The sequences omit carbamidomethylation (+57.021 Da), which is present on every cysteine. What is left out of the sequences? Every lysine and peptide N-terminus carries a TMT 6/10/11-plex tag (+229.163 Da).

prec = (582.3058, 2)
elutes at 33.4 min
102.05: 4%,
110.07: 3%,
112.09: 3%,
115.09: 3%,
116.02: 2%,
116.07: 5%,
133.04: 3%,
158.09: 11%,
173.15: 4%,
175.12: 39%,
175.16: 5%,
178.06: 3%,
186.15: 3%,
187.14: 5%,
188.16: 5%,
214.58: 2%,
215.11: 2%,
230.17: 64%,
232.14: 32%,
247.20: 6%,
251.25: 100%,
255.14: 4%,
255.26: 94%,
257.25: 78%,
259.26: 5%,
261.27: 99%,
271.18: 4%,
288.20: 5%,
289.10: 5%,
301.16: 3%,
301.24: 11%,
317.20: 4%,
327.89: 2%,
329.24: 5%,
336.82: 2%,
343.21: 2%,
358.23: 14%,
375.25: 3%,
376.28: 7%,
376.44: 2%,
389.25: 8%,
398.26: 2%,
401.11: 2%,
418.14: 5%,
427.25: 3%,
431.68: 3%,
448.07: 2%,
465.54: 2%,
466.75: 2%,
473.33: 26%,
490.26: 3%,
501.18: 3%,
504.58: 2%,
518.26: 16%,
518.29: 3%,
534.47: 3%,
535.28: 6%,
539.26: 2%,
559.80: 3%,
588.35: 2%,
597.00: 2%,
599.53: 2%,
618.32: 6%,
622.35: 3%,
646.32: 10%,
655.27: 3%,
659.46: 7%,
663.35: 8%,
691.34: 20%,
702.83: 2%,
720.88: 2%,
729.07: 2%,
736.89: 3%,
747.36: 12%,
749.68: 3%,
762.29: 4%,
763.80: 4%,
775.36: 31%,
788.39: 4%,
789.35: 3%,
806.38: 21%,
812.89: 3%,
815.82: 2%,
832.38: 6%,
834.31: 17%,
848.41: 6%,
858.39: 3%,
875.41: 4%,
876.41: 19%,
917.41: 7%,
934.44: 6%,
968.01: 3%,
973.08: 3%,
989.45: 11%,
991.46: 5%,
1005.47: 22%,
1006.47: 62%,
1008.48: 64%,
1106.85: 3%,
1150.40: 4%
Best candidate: QCQETLR (prob. 99%)
Monoisotopic mass: 1162.5967 Da | Precursor error: +0.3 ppm | Protein match: Electron transfer flavoprotein subunit beta (MGAL_10B014513, A0A8B6FWX7) | Protein positions: 163-169 | Organism: Mytilus galloprovincialis | Neutral mass: 1162.597 Da
Ion assignments: 230.17 [cleaved tag] | 175.12 [y1] | 775.36 [b4] | 806.38 [y6] | 876.41 [b5] | 518.26 [b2] | 358.23 [b1] | 158.09 [y1-NH3] | 646.32 [b3] | 389.25 [y3] | 848.41 [a5] | 618.32 [a3] | 288.20 [y2] | 102.05 [imm E] | 271.18 [y2-NH3] | 518.29 [y4] | 133.04 [imm C(cam)] | 789.35 [y6-NH3] | 490.26 [a2] | 112.09 [imm R-NH3] | 858.39 [b5-H2O]

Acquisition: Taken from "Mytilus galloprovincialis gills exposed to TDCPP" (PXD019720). Material from Mytilus galloprovincialis was analysed. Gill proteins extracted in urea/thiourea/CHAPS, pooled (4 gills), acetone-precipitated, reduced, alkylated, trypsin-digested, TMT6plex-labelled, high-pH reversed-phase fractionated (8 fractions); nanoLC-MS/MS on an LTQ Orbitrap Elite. Sample details: run type: fraction series; material: gills; mixed conditions: control, solvent control (acetone) and TDCPP 10 µg/L at 7 and 28 days; extract: high pH reversed-phase peptide fraction; fraction: fraction 2. The protein sample was treated with trypsin for digestion. The experiment used LTQ Orbitrap Elite as its mass spectrometer.